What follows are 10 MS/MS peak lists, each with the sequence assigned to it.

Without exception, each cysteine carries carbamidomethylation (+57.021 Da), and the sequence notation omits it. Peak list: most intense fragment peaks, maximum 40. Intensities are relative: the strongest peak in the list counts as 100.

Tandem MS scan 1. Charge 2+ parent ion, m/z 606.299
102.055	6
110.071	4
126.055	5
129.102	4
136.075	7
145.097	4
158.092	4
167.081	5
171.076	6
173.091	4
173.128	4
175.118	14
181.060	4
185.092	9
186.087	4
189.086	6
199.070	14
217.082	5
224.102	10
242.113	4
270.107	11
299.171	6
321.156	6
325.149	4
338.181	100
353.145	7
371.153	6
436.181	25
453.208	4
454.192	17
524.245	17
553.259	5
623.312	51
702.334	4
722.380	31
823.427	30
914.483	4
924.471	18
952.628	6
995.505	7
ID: ESATTVVADYR
Probability correct: 99%
Share of listed intensity explained: 77%
Explained peaks:
102.055	6	a1
110.071	4	?
126.055	5	?
129.102	4	?
136.075	7	Imm-Y
145.097	4	int AT-CO
158.092	4	y1-NH3
167.081	5	?
171.076	6	?
173.091	4	int AT
173.128	4	?
175.118	14	y1
181.060	4	?
185.092	9	?
186.087	4	?
189.086	6	a2
199.070	14	b2-H2O
217.082	5	b2
224.102	10	?
242.113	4	?
270.107	11	b3-H2O
299.171	6	?
321.156	6	y2-NH3
325.149	4	?
338.181	100	y2
353.145	7	?
371.153	6	b4-H2O
436.181	25	y3-NH3
453.208	4	y3
454.192	17	?
524.245	17	y4
553.259	5	?
623.312	51	y5
702.334	4	?
722.380	31	y6
823.427	30	y7
914.483	4	?
924.471	18	y8
952.628	6	?
995.505	7	y9

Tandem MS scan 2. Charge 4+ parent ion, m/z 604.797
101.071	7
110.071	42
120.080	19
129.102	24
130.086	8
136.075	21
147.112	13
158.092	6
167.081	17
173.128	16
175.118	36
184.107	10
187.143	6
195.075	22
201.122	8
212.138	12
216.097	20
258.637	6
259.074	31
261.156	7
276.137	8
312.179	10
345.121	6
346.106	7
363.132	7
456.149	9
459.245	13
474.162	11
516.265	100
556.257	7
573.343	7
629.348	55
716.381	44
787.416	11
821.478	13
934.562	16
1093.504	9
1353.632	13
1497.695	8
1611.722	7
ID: QM(+15.99)SQISTLHSIESGNASLGFHR
Probability correct: 90%
Share of listed intensity explained: 71%
Explained peaks:
101.071	7	a1
110.071	42	Imm-H
120.080	19	Imm-F
129.102	24	?
130.086	8	?
136.075	21	?
147.112	13	?
158.092	6	y1-NH3
167.081	17	?
173.128	16	int IS-CO
175.118	36	y1
184.107	10	?
187.143	6	?
195.075	22	?
201.122	8	int IS
212.138	12	?
216.097	20	int SQ
258.637	6	y4^2+
259.074	31	b2-NH3
261.156	7	?
276.137	8	?
312.179	10	y2
345.121	6	b3-H2O
346.106	7	b3-NH3
363.132	7	b3
456.149	9	?
459.245	13	y3
474.162	11	b4-NH3
516.265	100	y4
556.257	7	b10-H2O^2+
573.343	7	?
629.348	55	y5
716.381	44	y6
787.416	11	y7
821.478	13	?
934.562	16	?
1093.504	9	?
1353.632	13	b12-H2O
1497.695	8	b14-H2O
1611.722	7	b15-H2O

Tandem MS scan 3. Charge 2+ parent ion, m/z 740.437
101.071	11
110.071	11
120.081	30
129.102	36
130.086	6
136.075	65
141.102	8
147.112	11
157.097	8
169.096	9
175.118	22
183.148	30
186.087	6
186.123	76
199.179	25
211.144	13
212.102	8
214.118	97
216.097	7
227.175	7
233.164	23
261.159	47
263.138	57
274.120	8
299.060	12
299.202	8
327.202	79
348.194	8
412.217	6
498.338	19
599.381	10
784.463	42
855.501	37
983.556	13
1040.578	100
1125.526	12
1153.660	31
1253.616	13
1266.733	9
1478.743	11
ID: NVLIGQAGQTPLLR
Probability correct: 99%
Share of listed intensity explained: 62%
Explained peaks:
101.071	11	Imm-Q
110.071	11	?
120.081	30	?
129.102	36	?
130.086	6	?
136.075	65	?
141.102	8	?
147.112	11	?
157.097	8	?
169.096	9	?
175.118	22	y1
183.148	30	int PL-CO
186.087	6	int GQ
186.123	76	a2
199.179	25	int LI-CO
211.144	13	int PL
212.102	8	?
214.118	97	b2
216.097	7	?
227.175	7	int LI
233.164	23	?
261.159	47	?
263.138	57	?
274.120	8	?
299.060	12	?
299.202	8	a3
327.202	79	b3
348.194	8	?
412.217	6	?
498.338	19	y4
599.381	10	y5
784.463	42	y7
855.501	37	y8
983.556	13	y9
1040.578	100	y10
1125.526	12	?
1153.660	31	y11
1253.616	13	?
1266.733	9	y12
1478.743	11	?

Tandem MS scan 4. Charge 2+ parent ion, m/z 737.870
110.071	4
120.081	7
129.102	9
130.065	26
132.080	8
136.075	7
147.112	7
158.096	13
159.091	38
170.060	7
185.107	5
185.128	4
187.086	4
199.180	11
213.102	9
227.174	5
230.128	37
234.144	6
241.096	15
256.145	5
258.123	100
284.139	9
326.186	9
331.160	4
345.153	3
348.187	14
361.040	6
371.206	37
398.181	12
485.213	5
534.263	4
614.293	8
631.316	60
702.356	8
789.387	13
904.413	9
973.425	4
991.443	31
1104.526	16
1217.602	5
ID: WALLSDSAPWNSK
Probability correct: 99%
Share of listed intensity explained: 79%
Explained peaks:
110.071	4	?
120.081	7	?
129.102	9	y1-H2O
130.065	26	?
132.080	8	?
136.075	7	?
147.112	7	y1
158.096	13	?
159.091	38	Imm-W
170.060	7	?
185.107	5	?
185.128	4	int AL
187.086	4	?
199.180	11	int LL-CO
213.102	9	?
227.174	5	int LL
230.128	37	a2
234.144	6	y2
241.096	15	?
256.145	5	int PW-CO
258.123	100	b2
284.139	9	int PW
326.186	9	?
331.160	4	y3-NH3
345.153	3	?
348.187	14	y3
361.040	6	?
371.206	37	b3
398.181	12	int PWN
485.213	5	int PWNS
534.263	4	y4
614.293	8	y5-NH3
631.316	60	y5
702.356	8	y6
789.387	13	y7
904.413	9	y8
973.425	4	y9-H2O
991.443	31	y9
1104.526	16	y10
1217.602	5	y11

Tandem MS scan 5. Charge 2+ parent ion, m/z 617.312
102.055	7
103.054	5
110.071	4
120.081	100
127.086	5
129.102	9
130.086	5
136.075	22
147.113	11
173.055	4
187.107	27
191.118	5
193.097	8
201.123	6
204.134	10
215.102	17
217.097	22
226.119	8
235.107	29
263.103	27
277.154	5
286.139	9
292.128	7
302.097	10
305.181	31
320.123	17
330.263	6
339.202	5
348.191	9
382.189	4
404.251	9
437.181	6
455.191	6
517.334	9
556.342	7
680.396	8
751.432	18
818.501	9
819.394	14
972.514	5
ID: FDGYAYLVTGK
Probability correct: 99%
Share of listed intensity explained: 70%
Explained peaks:
102.055	7	?
103.054	5	?
110.071	4	?
120.081	100	Imm-F
127.086	5	?
129.102	9	y1-H2O
130.086	5	y1-NH3
136.075	22	Imm-Y
147.113	11	y1
173.055	4	int DG
187.107	27	y2-NH3
191.118	5	?
193.097	8	?
201.123	6	int VT
204.134	10	y2
215.102	17	?
217.097	22	?
226.119	8	?
235.107	29	a2
263.103	27	b2
277.154	5	int YL
286.139	9	?
292.128	7	a3
302.097	10	?
305.181	31	y3
320.123	17	b3
330.263	6	?
339.202	5	?
348.191	9	int AYL
382.189	4	?
404.251	9	y4
437.181	6	?
455.191	6	int GYAY
517.334	9	y5
556.342	7	?
680.396	8	y6
751.432	18	y7
818.501	9	?
819.394	14	?
972.514	5	?

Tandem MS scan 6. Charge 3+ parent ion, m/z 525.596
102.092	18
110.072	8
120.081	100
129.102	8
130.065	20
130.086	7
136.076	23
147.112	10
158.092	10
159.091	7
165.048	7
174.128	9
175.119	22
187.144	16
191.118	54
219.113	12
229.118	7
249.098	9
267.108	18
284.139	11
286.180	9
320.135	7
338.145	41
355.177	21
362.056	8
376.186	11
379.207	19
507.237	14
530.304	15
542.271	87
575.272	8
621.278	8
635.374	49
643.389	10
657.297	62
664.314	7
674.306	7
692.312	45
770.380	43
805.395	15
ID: EHAPWAILDYGFR
Probability correct: 99%
Share of listed intensity explained: 67%
Explained peaks:
102.092	18	?
110.072	8	Imm-H
120.081	100	Imm-F
129.102	8	?
130.065	20	?
130.086	7	?
136.076	23	Imm-Y
147.112	10	?
158.092	10	y1-NH3
159.091	7	Imm-W
165.048	7	?
174.128	9	?
175.119	22	y1
187.144	16	?
191.118	54	?
219.113	12	?
229.118	7	int LD
249.098	9	b2-H2O
267.108	18	b2
284.139	11	int PW
286.180	9	?
320.135	7	b3-H2O
338.145	41	b3
355.177	21	int APW
362.056	8	?
376.186	11	?
379.207	19	y3
507.237	14	?
530.304	15	?
542.271	87	y4
575.272	8	?
621.278	8	b5
635.374	49	?
643.389	10	?
657.297	62	y5
664.314	7	a6
674.306	7	b6-H2O
692.312	45	b6
770.380	43	y6
805.395	15	b7

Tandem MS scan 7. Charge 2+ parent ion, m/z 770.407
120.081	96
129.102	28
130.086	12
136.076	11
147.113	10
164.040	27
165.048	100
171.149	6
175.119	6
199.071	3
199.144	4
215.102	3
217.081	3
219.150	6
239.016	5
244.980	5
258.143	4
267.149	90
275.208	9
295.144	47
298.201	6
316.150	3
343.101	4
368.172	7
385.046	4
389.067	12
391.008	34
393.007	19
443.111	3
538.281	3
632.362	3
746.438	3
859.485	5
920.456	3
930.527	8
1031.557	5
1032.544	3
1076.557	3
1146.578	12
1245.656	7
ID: FFIDTANVEDIKK
Probability correct: 90%
Share of listed intensity explained: 48%
Explained peaks:
120.081	96	Imm-F
129.102	28	y1-H2O
130.086	12	y1-NH3
136.076	11	?
147.113	10	y1
164.040	27	?
165.048	100	?
171.149	6	?
175.119	6	?
199.071	3	int DT-H2O
199.144	4	?
215.102	3	?
217.081	3	int DT
219.150	6	?
239.016	5	?
244.980	5	?
258.143	4	?
267.149	90	a2
275.208	9	y2
295.144	47	b2
298.201	6	?
316.150	3	?
343.101	4	?
368.172	7	?
385.046	4	?
389.067	12	?
391.008	34	?
393.007	19	?
443.111	3	?
538.281	3	?
632.362	3	y5
746.438	3	?
859.485	5	?
920.456	3	?
930.527	8	?
1031.557	5	?
1032.544	3	?
1076.557	3	?
1146.578	12	?
1245.656	7	?

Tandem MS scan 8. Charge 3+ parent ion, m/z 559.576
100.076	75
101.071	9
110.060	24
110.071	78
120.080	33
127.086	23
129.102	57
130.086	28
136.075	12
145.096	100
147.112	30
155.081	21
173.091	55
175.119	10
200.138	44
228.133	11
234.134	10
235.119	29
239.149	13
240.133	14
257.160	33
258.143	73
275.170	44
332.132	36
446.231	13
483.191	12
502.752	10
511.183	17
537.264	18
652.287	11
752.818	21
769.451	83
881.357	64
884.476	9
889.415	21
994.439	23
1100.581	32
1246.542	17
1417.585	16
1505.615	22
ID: ATSGDNHLGGDDFDQK
Probability correct: 99%
Share of listed intensity explained: 58%
Explained peaks:
100.076	75	?
101.071	9	Imm-Q
110.060	24	?
110.071	78	Imm-H
120.080	33	Imm-F
127.086	23	?
129.102	57	y1-H2O
130.086	28	y1-NH3
136.075	12	?
145.096	100	a2
147.112	30	y1
155.081	21	b2-H2O
173.091	55	b2
175.119	10	?
200.138	44	?
228.133	11	int LGG
234.134	10	?
235.119	29	?
239.149	13	?
240.133	14	?
257.160	33	y2-H2O
258.143	73	y2-NH3
275.170	44	y2
332.132	36	?
446.231	13	?
483.191	12	?
502.752	10	?
511.183	17	?
537.264	18	y4
652.287	11	y5
752.818	21	y14^2+
769.451	83	?
881.357	64	y8
884.476	9	?
889.415	21	?
994.439	23	y9
1100.581	32	?
1246.542	17	?
1417.585	16	y13
1505.615	22	?

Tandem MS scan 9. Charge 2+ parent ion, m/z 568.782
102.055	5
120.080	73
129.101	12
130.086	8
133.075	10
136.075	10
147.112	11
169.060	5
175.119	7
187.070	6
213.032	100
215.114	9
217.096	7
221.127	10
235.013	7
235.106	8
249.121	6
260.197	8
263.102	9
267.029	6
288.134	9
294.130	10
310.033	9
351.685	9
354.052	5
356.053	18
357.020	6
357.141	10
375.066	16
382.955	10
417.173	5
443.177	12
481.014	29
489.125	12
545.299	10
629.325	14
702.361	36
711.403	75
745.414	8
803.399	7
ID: FDETVEAAVR
Probability correct: 90%
Share of listed intensity explained: 19%
Explained peaks:
102.055	5	Imm-E
120.080	73	Imm-F
129.101	12	?
130.086	8	?
133.075	10	?
136.075	10	?
147.112	11	?
169.060	5	?
175.119	7	y1
187.070	6	?
213.032	100	?
215.114	9	?
217.096	7	?
221.127	10	?
235.013	7	?
235.106	8	a2
249.121	6	?
260.197	8	?
263.102	9	b2
267.029	6	?
288.134	9	?
294.130	10	?
310.033	9	?
351.685	9	?
354.052	5	?
356.053	18	?
357.020	6	?
357.141	10	?
375.066	16	?
382.955	10	?
417.173	5	?
443.177	12	?
481.014	29	?
489.125	12	?
545.299	10	y5
629.325	14	?
702.361	36	?
711.403	75	?
745.414	8	y7
803.399	7	?

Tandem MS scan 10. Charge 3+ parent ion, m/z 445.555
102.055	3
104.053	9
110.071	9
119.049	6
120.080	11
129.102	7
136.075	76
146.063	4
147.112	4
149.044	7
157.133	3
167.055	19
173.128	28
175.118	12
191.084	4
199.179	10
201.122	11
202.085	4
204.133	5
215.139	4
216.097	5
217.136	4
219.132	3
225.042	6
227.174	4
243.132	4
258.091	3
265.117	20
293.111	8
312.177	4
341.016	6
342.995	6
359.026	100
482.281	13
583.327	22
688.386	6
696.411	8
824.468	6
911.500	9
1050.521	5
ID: YEMSGALTGLHR
Probability correct: 99%
Share of listed intensity explained: 44%
Explained peaks:
102.055	3	Imm-E
104.053	9	Imm-M
110.071	9	Imm-H
119.049	6	?
120.080	11	?
129.102	7	?
136.075	76	Imm-Y
146.063	4	?
147.112	4	?
149.044	7	?
157.133	3	?
167.055	19	?
173.128	28	?
175.118	12	y1
191.084	4	?
199.179	10	?
201.122	11	?
202.085	4	?
204.133	5	?
215.139	4	int LT
216.097	5	int SGA
217.136	4	?
219.132	3	?
225.042	6	?
227.174	4	?
243.132	4	?
258.091	3	?
265.117	20	a2
293.111	8	b2
312.177	4	y2
341.016	6	?
342.995	6	?
359.026	100	?
482.281	13	y4
583.327	22	y5
688.386	6	?
696.411	8	y6
824.468	6	y8
911.500	9	y9
1050.521	5	?

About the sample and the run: Digestion enzyme: trypsin. Spectrometer: Q Exactive. Charge deconvolution was applied to those fragments whose charge was readable.